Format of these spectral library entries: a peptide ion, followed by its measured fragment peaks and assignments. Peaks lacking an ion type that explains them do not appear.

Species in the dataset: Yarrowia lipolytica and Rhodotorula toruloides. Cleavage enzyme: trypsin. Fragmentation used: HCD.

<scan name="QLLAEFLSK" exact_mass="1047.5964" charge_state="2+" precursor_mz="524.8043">
<productMz>120.079 129.101 147.111 157.132 185.126 201.086 214.153 224.138 225.122 234.143 242.148 314.170 337.222 338.206 347.227 348.153 355.233 404.232 409.243 461.237 494.295 515.799 537.303 538.286 605.329 623.339 676.363 684.367 685.358 694.375 797.454 807.459 884.492 920.548</productMz>
<rel_int>42 15 31 13 22 21 124 53 16 82 49 13 17 111 33 18 28 80 36 20 96 999 18 26 14 166 17 30 12 364 27 323 15 25</rel_int>
<annotation>"imm(F)" "y(1)-H2O" "y(1)" "int(LA-CO)" "int(LA)" "int(AE)" "a(2)" "b(2)-H2O" "b(2)-NH3" "y(2)" "b(2)" "int(LAE)" "b(3)-H2O" "b(3)-NH3" "y(3)" "int(AEF)" "b(3)" "y(7)++" "b(4)-NH3" "int(LAEF)" "y(4)" "parent-H2O++" "b(5)-H2O" "b(5)-NH3" "y(5)-H2O" "y(5)" "y(6)-H2O" "b(6)-H2O" "b(6)-NH3" "y(6)" "b(7)-H2O" "y(7)" "b(8)-H2O" "y(8)"</annotation>
</scan>
Confidence: near certain

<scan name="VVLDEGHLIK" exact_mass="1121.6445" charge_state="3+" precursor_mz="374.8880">
<productMz>110.070 129.101 130.085 147.112 171.148 185.164 195.087 199.143 201.122 213.158 229.117 251.150 260.196 306.120 308.170 324.129 339.700 348.706 373.279 406.219 421.257 437.214 439.156 453.755 462.759 510.342 567.361 678.391 696.403 793.417 811.429 924.513</productMz>
<rel_int>62 117 123 220 845 279 52 205 147 55 190 28 92 47 84 121 87 43 59 113 53 134 186 29 206 60 213 65 365 69 999 135</rel_int>
<annotation>"imm(H)" "y(1)-H2O" "y(1)-NH3" "y(1)" "a(2)" "int(VL-CO)" "int(GH)" "b(2)" "int(LD-CO)" "int(VL)" "int(LD)" "int(HL)" "y(2)" "int(EGH-H2O)" "int(GHL)" "int(EGH)" "y(6)-H2O++" "y(6)++" "y(3)" "y(7)++" "int(GHLI)" "int(EGHL)" "int(DEGH)" "y(8)-H2O++" "y(8)++" "y(4)" "y(5)" "y(6)-H2O" "y(6)" "y(7)-H2O" "y(7)" "y(8)"</annotation>
</scan>
Confidence: near certain